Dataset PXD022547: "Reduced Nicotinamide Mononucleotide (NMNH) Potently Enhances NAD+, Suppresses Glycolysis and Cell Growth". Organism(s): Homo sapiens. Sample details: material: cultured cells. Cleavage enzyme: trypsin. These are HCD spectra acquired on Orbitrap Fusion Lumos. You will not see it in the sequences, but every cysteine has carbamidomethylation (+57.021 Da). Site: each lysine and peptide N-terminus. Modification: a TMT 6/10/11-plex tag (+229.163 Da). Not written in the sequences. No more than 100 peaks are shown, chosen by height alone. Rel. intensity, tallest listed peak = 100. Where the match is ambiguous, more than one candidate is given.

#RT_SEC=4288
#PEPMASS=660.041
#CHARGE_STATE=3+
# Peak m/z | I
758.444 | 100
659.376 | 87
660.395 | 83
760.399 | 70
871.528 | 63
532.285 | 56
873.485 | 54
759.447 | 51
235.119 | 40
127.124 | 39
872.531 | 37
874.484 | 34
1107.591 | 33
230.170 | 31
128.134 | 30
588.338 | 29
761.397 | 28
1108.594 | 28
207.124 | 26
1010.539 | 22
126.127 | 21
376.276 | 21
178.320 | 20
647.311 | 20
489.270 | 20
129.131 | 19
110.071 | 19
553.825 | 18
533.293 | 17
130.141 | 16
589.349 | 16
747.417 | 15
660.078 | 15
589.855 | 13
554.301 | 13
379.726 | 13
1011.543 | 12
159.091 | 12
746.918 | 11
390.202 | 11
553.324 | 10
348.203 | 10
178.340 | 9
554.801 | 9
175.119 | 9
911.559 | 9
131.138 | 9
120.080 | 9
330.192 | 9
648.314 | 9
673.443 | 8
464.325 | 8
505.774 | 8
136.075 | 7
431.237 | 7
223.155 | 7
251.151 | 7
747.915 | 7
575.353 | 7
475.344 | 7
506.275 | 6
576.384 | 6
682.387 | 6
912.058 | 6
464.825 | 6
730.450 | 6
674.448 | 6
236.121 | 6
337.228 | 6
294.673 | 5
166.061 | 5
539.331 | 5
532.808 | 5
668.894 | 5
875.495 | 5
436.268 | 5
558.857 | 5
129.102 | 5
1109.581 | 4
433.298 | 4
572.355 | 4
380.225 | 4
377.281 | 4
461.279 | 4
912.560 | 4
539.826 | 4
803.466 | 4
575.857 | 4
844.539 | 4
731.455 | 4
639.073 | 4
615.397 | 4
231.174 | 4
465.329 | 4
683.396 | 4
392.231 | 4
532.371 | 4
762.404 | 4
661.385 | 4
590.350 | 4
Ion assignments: 110.07: imm(H), 126.13: reporter ion, 127.12: reporter ion, 128.13: reporter ion, 129.13: reporter ion, 130.14: reporter ion, 131.14: reporter ion, 175.12: y1, 207.12: int PH-CO, 223.16: int HI-CO, 230.17: whole tag, 231.17: whole tag iso1, 235.12: int PH, 236.12: int PH iso1, 251.15: int HI, 348.20: int LPH, 390.20: b1, 431.24: y5, 461.28: a2, 489.27: b2, 505.77: y10 2+, 506.28: y10 2+ iso1, 532.29: y6, 533.29: y6 iso1, 553.32: b8 2+, 554.30: y11 2+, 554.80: y11 2+ iso1, 588.34: b3, 647.31: y7, 648.31: y7 iso1, 730.45: a5, 731.46: a5 iso1, 758.44: b5, 759.45: b5 iso1, 760.40: y8, 761.40: y8 iso1, 762.40: y8 iso2, 871.53: b6, 872.53: b6 iso1, 873.49: y9, 874.48: y9 iso1, 875.50: y9 iso2, 1010.54: y10, 1011.54: y10 iso1, 1107.59: y11, 1108.59: y11 iso1
First choice: CVVAVLPHILDTGAAGR
P(correct): 99%
Alternative assignments: -
PTMs: only the fixed ones | Formula: C84[13C]4H149N24[15N]O24S | Monoisotopic mass: 1977.1033 Da | Bonds covered: 12 of 16 | Source protein: Protein disulfide-isomerase A6 (PDIA6, Q15084) | Taxon: Homo sapiens | Precursor neutral mass: 1977.101 Da | Order not shown by the fragments: A4-V5, G13-G16